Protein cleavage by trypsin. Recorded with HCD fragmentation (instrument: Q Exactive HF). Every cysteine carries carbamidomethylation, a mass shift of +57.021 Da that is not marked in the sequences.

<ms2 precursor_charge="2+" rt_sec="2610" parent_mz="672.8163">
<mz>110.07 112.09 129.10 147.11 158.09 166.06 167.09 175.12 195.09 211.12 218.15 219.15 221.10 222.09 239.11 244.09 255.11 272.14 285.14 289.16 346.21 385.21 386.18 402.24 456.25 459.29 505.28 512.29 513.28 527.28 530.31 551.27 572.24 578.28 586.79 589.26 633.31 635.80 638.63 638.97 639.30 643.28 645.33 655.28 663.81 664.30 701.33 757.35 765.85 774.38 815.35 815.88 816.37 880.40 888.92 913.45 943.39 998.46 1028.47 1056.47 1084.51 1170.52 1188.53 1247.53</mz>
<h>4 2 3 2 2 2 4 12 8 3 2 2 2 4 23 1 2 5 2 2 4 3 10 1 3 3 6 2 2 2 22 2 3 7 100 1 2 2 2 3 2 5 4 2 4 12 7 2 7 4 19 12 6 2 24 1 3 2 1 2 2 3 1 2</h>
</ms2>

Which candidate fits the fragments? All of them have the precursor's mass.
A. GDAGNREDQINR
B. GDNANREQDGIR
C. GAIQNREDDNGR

A, which is GDAGNREDQINR.

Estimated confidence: 99%
Peak labels: imm R-NH3 112.09 | y1-NH3+ 158.09 | y1+ 175.12 | b3+ 244.09 | y2-NH3+ 272.14 | y2+ 289.16 | y3+ 402.24 | y4-H2O+ 512.29 | y4+ 530.31 | y9++ 551.27 | y10-NH3++ 578.28 | y10++ 586.79 | y11-NH3++ 635.80 | y5+ 645.33 | parent-H2O++ 663.81 | parent-NH3++ 664.30 | y6-NH3+ 757.35 | y6+ 774.38 | y7-NH3+ 913.45 | b9+ 943.39 | a10+ 1028.47 | b10+ 1056.47 | y9-NH3+ 1084.51 | b11+ 1170.52